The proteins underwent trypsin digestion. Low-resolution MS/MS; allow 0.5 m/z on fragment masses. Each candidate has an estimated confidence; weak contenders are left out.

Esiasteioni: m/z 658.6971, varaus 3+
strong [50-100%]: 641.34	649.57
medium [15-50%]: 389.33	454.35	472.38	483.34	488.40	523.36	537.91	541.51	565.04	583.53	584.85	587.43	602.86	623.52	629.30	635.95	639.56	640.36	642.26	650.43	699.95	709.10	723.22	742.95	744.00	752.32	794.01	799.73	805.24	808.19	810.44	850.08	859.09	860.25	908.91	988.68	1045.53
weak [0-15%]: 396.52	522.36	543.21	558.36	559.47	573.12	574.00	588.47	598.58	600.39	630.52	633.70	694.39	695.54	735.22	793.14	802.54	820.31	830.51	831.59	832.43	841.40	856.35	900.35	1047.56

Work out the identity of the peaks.
- y_3, 389.33
- b_5-H2O, 454.35
- b_5, 472.38
- y_4, 488.40
- b_12++, 522.36
- y_10++, 523.36
- b_6, 559.47
- y_11++, 573.12
- y_5, 587.43
- y_5 isotope, 588.47
- y_12++, 629.30
- b_15++, 694.39
- b_16++, 744.00
- y_15++, 752.32
- y_7, 802.54
- b_9, 830.51
- b_18++ or y_17-H2O++, 850.08
- y_17++, 859.09
- y_18++, 908.91
- y_9, 988.68
- y_10, 1045.53

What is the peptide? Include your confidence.
#1 SAVTLSGTIVGGENTVVIEK: 99%

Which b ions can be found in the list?
b5, b6, b9, b12, b15 and b16.